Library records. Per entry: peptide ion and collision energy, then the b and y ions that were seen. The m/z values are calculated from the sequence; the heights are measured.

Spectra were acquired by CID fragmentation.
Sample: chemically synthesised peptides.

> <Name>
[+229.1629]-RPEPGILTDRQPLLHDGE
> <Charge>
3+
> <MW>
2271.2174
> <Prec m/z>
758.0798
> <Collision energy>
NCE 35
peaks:
mz 306.687 intens 10 "b3++"
mz 383.724 intens 3 "b5++"
mz 386.271 intens 8 "b1"
mz 440.266 intens 8 "b6++"
mz 457.168 intens 25 "y4"
mz 483.324 intens 5 "b2"
mz 496.808 intens 5 "b7++"
mz 532.778 intens 15 "y9++"
mz 547.332 intens 3 "b8++"
mz 570.252 intens 10 "y5"
mz 604.845 intens 43 "b9++"
mz 612.367 intens 15 "b3"
mz 640.815 intens 12 "y11++"
mz 682.896 intens 12 "b10++"
mz 683.336 intens 8 "y6"
mz 697.357 intens 5 "y12++"
mz 709.419 intens 58 "b4"
mz 746.925 intens 8 "b11++"
mz 766.441 intens 3 "b5"
mz 780.389 intens 12 "y7"
mz 795.452 intens 5 "b12++"
mz 830.936 intens 10 "y15++"
mz 851.994 intens 47 "b13++"
mz 879.525 intens 8 "b6"
mz 895.458 intens 35 "y16++"
mz 908.447 intens 100 "y8"
mz 943.984 intens 10 "y17++"
mz 977.065 intens 25 "b15++"
mz 992.609 intens 3 "b7"
mz 1063.089 intens 3 "b17++"
mz 1064.548 intens 12 "y9"
mz 1179.575 intens 3 "y10"
mz 1208.684 intens 18 "b9"
mz 1280.623 intens 3 "y11"

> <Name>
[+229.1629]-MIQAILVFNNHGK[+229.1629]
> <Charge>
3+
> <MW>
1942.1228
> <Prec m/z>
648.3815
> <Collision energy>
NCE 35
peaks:
mz 285.682 intens 18 "y3++"
mz 342.703 intens 7 "y4++"
mz 361.211 intens 9 "b1"
mz 376.276 intens 46 "y1"
mz 399.725 intens 11 "y5++"
mz 433.297 intens 100 "y2"
mz 473.259 intens 43 "y6++"
mz 474.295 intens 20 "b2"
mz 522.793 intens 11 "y7++"
mz 570.356 intens 45 "y3"
mz 579.335 intens 12 "y8++"
mz 602.353 intens 25 "b3"
mz 635.877 intens 2 "y9++"
mz 671.396 intens 11 "y10++"
mz 673.390 intens 48 "b4"
mz 684.399 intens 23 "y4"
mz 735.425 intens 11 "y11++"
mz 755.924 intens 34 "b11++"
mz 784.434 intens 39 "b12++"
mz 786.474 intens 71 "b5"
mz 791.967 intens 7 "y12++"
mz 798.442 intens 36 "y5"
mz 899.559 intens 62 "b6"
mz 945.510 intens 25 "y6"
mz 998.627 intens 45 "b7"
mz 1044.579 intens 9 "y7"
mz 1145.695 intens 9 "b8"
mz 1157.663 intens 4 "y8"
mz 1259.738 intens 5 "b9"
mz 1341.784 intens 4 "y10"
mz 1373.781 intens 7 "b10"

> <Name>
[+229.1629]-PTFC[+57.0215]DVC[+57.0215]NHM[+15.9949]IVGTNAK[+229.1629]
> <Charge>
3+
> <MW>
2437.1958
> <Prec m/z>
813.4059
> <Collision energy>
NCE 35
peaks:
mz 376.276 intens 22 "y1"
mz 428.271 intens 2 "b2"
mz 447.313 intens 12 "y2"
mz 539.810 intens 2 "y8++"
mz 561.356 intens 18 "y3"
mz 575.339 intens 6 "b3"
mz 608.339 intens 10 "y9++"
mz 662.403 intens 22 "y4"
mz 665.361 intens 4 "y10++"
mz 680.802 intens 75 "b9++"
mz 719.425 intens 100 "y5"
mz 735.370 intens 25 "b4"
mz 745.376 intens 20 "y11++"
mz 754.320 intens 75 "b10++"
mz 794.910 intens 27 "y12++"
mz 818.493 intens 35 "y6"
mz 850.397 intens 45 "b5"
mz 852.424 intens 8 "y13++"
mz 860.396 intens 57 "b12++"
mz 888.907 intens 16 "b13++"
mz 931.577 intens 45 "y7"
mz 932.439 intens 18 "y14++"
mz 939.431 intens 4 "b14++"
mz 949.465 intens 14 "b6"
mz 996.452 intens 14 "b15++"
mz 1005.974 intens 2 "y15++"
mz 1031.971 intens 8 "b16++"
mz 1078.613 intens 18 "y8"
mz 1109.496 intens 16 "b7"
mz 1223.539 intens 22 "b8"
mz 1360.598 intens 4 "b9"

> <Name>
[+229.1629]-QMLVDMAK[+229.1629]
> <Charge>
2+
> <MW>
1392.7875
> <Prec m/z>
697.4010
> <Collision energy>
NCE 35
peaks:
mz 358.229 intens 25 "b1"
mz 376.276 intens 18 "y1"
mz 447.313 intens 13 "y2"
mz 489.269 intens 26 "b2"
mz 578.353 intens 100 "y3"
mz 602.353 intens 43 "b3"
mz 701.422 intens 6 "b4"
mz 792.449 intens 31 "y5"
mz 816.449 intens 82 "b5"
mz 905.533 intens 23 "y6"
mz 947.489 intens 10 "b6"
mz 1018.526 intens 12 "b7"
mz 1036.573 intens 31 "y7"

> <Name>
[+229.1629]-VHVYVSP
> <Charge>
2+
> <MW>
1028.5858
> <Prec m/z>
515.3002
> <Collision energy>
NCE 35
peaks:
mz 203.103 intens 11 "y2"
mz 351.184 intens 1 "y6++"
mz 364.718 intens 13 "b4++"
mz 414.252 intens 29 "b5++"
mz 457.768 intens 100 "b6++"
mz 465.234 intens 2 "y4"
mz 466.298 intens 4 "b2"
mz 565.366 intens 6 "b3"
mz 728.429 intens 8 "b4"
mz 827.498 intens 23 "b5"
mz 914.530 intens 7 "b6"

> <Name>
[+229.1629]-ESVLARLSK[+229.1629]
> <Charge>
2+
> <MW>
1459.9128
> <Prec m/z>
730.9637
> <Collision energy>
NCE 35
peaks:
mz 359.213 intens 16 "b1"
mz 366.750 intens 5 "y4++"
mz 376.276 intens 43 "y1"
mz 402.269 intens 14 "y5++"
mz 443.271 intens 5 "b6++"
mz 446.245 intens 9 "b2"
mz 458.811 intens 7 "y6++"
mz 463.308 intens 14 "y2"
mz 508.345 intens 5 "y7++"
mz 543.329 intens 5 "b8++"
mz 545.313 intens 16 "b3"
mz 551.861 intens 100 "y8++"
mz 576.392 intens 27 "y3"
mz 658.397 intens 20 "b4"
mz 803.530 intens 9 "y5"
mz 885.536 intens 11 "b6"
mz 916.614 intens 16 "y6"
mz 998.620 intens 5 "b7"
mz 1015.683 intens 5 "y7"
mz 1085.652 intens 25 "b8"
mz 1102.715 intens 23 "y8"

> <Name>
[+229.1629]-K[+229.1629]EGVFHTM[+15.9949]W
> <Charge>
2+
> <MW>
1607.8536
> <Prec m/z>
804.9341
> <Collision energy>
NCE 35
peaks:
mz 510.318 intens 2 "b5++"
mz 578.848 intens 10 "b6++"
mz 587.428 intens 3 "b1"
mz 590.239 intens 2 "y4"
mz 629.371 intens 10 "b7++"
mz 702.889 intens 9 "b8++"
mz 716.471 intens 3 "b2"
mz 737.308 intens 2 "y5"
mz 773.492 intens 100 "b3"
mz 872.561 intens 5 "b4"
mz 893.397 intens 1 "y7"
mz 1019.629 intens 6 "b5"
mz 1156.688 intens 3 "b6"

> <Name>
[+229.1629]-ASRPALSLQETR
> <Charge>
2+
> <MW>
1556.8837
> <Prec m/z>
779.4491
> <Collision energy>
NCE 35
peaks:
mz 276.167 intens 53 "y2"
mz 301.207 intens 8 "b1"
mz 388.239 intens 7 "b2"
mz 405.209 intens 6 "y3"
mz 413.261 intens 2 "b6++"
mz 423.738 intens 1 "y7++"
mz 456.777 intens 3 "b7++"
mz 513.319 intens 3 "b8++"
mz 533.268 intens 3 "y4"
mz 544.340 intens 32 "b3"
mz 577.348 intens 18 "b9++"
mz 585.833 intens 4 "y10++"
mz 629.349 intens 7 "y11++"
mz 641.869 intens 34 "b10++"
mz 646.352 intens 5 "y5"
mz 692.393 intens 35 "b11++"
mz 712.430 intens 7 "b5"
mz 733.384 intens 9 "y6"
mz 825.514 intens 6 "b6"
mz 846.468 intens 7 "y7"
mz 912.546 intens 4 "b7"
mz 917.505 intens 3 "y8"
mz 1014.558 intens 100 "y9"
mz 1025.630 intens 6 "b8"
mz 1153.689 intens 16 "b9"
mz 1170.659 intens 1 "y10"
mz 1257.691 intens 1 "y11"
mz 1282.732 intens 92 "b10"
mz 1383.779 intens 23 "b11"

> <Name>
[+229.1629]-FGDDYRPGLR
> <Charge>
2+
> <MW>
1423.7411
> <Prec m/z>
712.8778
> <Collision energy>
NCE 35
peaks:
mz 377.239 intens 3 "b1"
mz 381.224 intens 3 "y6++"
mz 434.260 intens 1 "b2"
mz 438.738 intens 1 "y7++"
mz 442.277 intens 20 "y4"
mz 492.243 intens 3 "b6++"
mz 549.287 intens 66 "b3"
mz 598.378 intens 3 "y5"
mz 625.822 intens 21 "b9++"
mz 664.314 intens 100 "b4"
mz 761.442 intens 72 "y6"
mz 827.377 intens 1 "b5"
mz 876.469 intens 50 "y7"
mz 983.478 intens 14 "b6"
mz 991.496 intens 2 "y8"
mz 1048.517 intens 3 "y9"
mz 1250.637 intens 7 "b9"

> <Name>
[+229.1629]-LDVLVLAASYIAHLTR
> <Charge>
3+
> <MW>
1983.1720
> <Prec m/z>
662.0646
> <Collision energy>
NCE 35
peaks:
mz 263.658 intens 3 "y4++"
mz 276.167 intens 9 "y2"
mz 299.177 intens 5 "y5++"
mz 343.254 intens 4 "b1"
mz 355.719 intens 3 "y6++"
mz 389.251 intens 15 "y3"
mz 437.251 intens 8 "y7++"
mz 458.281 intens 6 "b2"
mz 480.767 intens 10 "y8++"
mz 516.285 intens 13 "y9++"
mz 526.310 intens 82 "y4"
mz 551.804 intens 9 "y10++"
mz 557.350 intens 15 "b3"
mz 597.347 intens 100 "y5"
mz 608.346 intens 19 "y11++"
mz 670.434 intens 25 "b4"
mz 710.431 intens 38 "y6"
mz 763.956 intens 5 "y14++"
mz 769.502 intens 70 "b5"
mz 798.472 intens 20 "b13++"
mz 821.470 intens 2 "y15++"
mz 855.014 intens 24 "b14++"
mz 873.494 intens 27 "y7"
mz 882.586 intens 18 "b6"
mz 905.537 intens 12 "b15++"
mz 953.623 intens 12 "b7"
mz 960.526 intens 35 "y8"
mz 1024.660 intens 7 "b8"
mz 1031.563 intens 20 "y9"
mz 1102.600 intens 11 "y10"
mz 1111.692 intens 4 "b9"
mz 1215.684 intens 4 "y11"
mz 1387.840 intens 1 "b11"
mz 1458.877 intens 3 "b12"

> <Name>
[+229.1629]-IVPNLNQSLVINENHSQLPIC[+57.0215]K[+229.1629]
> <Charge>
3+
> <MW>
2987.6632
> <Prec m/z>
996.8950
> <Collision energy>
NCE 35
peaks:
mz 343.254 intens 11 "b1"
mz 376.276 intens 13 "y1"
mz 430.267 intens 2 "y5++"
mz 442.323 intens 22 "b2"
mz 536.306 intens 13 "y2"
mz 537.813 intens 3 "y7++"
mz 539.375 intens 9 "b3"
mz 606.342 intens 6 "y8++"
mz 649.390 intens 3 "y3"
mz 653.418 intens 7 "b4"
mz 663.364 intens 5 "y9++"
mz 727.885 intens 2 "y10++"
mz 746.443 intens 100 "y4"
mz 766.502 intens 8 "b5"
mz 784.906 intens 7 "y11++"
mz 841.448 intens 11 "y12++"
mz 859.527 intens 27 "y5"
mz 880.545 intens 10 "b6"
mz 890.982 intens 5 "y13++"
mz 947.525 intens 5 "y14++"
mz 958.034 intens 10 "b15++"
mz 1001.550 intens 8 "b16++"
mz 1008.604 intens 5 "b7"
mz 1055.070 intens 2 "y16++"
mz 1065.579 intens 35 "b17++"
mz 1074.618 intens 30 "y7"
mz 1095.636 intens 7 "b8"
mz 1112.091 intens 2 "y17++"
mz 1122.121 intens 65 "b18++"
mz 1168.633 intens 4 "y18++"
mz 1170.647 intens 8 "b19++"
mz 1208.720 intens 11 "b9"
mz 1211.677 intens 9 "y8"
mz 1225.655 intens 3 "y19++"
mz 1227.189 intens 5 "b20++"
mz 1274.181 intens 49 "y20++"
mz 1307.205 intens 12 "b21++"
mz 1307.788 intens 26 "b10"
mz 1323.715 intens 15 "y21++"
mz 1325.720 intens 7 "y9"
mz 1420.873 intens 13 "b11"
mz 1454.762 intens 3 "y10"
mz 1534.915 intens 5 "b12"
mz 1568.805 intens 7 "y11"
mz 1663.958 intens 6 "b13"
mz 1681.889 intens 5 "y12"
mz 1778.001 intens 4 "b14"
mz 1780.958 intens 1 "y13"

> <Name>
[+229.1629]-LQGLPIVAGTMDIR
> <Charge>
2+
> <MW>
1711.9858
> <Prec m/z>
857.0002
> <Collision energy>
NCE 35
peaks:
mz 288.203 intens 62 "y2"
mz 343.254 intens 24 "b1"
mz 403.230 intens 2 "y3"
mz 471.313 intens 23 "b2"
mz 488.268 intens 1 "y9++"
mz 528.334 intens 42 "b3"
mz 534.270 intens 2 "y4"
mz 621.847 intens 1 "y12++"
mz 635.318 intens 2 "y5"
mz 641.418 intens 98 "b4"
mz 685.877 intens 14 "y13++"
mz 692.340 intens 10 "y6"
mz 738.471 intens 6 "b5"
mz 763.377 intens 12 "y7"
mz 851.555 intens 3 "b6"
mz 862.445 intens 6 "y8"
mz 950.624 intens 21 "b7"
mz 975.529 intens 3 "y9"
mz 1021.661 intens 16 "b8"
mz 1072.582 intens 100 "y10"
mz 1078.682 intens 4 "b9"
mz 1179.730 intens 5 "b10"
mz 1185.666 intens 7 "y11"
mz 1242.688 intens 24 "y12"
mz 1310.770 intens 3 "b11"
mz 1370.746 intens 25 "y13"
mz 1425.797 intens 99 "b12"
mz 1538.881 intens 8 "b13"

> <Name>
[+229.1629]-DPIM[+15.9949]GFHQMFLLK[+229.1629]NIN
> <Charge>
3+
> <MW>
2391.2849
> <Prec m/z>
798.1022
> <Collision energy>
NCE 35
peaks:
mz 345.197 intens 24 "b1"
mz 522.263 intens 21 "b7++"
mz 586.292 intens 67 "b8++"
mz 651.812 intens 52 "b9++"
mz 675.394 intens 3 "y9++"
mz 702.369 intens 9 "b4"
mz 717.446 intens 100 "y4"
mz 725.346 intens 70 "b10++"
mz 743.924 intens 12 "y10++"
mz 759.391 intens 9 "b5"
mz 781.888 intens 55 "b11++"
mz 830.530 intens 18 "y5"
mz 838.431 intens 45 "b12++"
mz 906.459 intens 15 "b6"
mz 943.614 intens 24 "y6"
mz 1017.059 intens 12 "b13++"
mz 1024.555 intens 18 "y15++"
mz 1043.518 intens 3 "b7"
mz 1074.081 intens 36 "b14++"
mz 1090.682 intens 12 "y7"
mz 1130.623 intens 9 "b15++"
mz 1221.723 intens 18 "y8"
mz 1349.781 intens 3 "y9"
mz 1486.840 intens 6 "y10"